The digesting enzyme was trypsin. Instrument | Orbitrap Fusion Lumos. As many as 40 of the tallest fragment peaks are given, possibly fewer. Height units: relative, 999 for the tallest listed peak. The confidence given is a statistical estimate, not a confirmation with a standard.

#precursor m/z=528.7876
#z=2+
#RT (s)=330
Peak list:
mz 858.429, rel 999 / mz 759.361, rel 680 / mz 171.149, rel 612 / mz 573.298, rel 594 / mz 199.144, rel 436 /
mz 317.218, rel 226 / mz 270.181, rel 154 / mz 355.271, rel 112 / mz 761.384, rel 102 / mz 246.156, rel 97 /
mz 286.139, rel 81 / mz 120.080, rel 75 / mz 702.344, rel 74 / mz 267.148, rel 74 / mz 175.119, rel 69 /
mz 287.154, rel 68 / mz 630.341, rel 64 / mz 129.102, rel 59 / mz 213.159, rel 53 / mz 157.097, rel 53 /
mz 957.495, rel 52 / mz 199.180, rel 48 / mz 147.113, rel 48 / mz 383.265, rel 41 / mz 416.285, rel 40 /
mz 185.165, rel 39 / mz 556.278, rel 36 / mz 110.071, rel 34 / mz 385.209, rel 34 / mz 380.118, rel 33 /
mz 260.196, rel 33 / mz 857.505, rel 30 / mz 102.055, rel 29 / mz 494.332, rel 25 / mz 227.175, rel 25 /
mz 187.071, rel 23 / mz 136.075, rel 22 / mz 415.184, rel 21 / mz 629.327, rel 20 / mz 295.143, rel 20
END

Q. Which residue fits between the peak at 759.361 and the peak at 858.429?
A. A gap of 99.068 fits valine (V), residue mass 99.068.

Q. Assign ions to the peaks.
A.
102.055 imm E
129.102 int VG-28
157.097 int VG
171.149 a2
175.119 y1
187.071 int GE
199.144 b2
246.156 y2
286.139 int VGE
287.154 y5^2
385.209 int VVGE
573.298 y5
702.344 y6
759.361 y7
858.429 y8
957.495 y9

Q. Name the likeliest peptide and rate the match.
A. VVVGEPTEAR
Reliability: 99%
Lower-ranked matches: -

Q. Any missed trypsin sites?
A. No site was missed.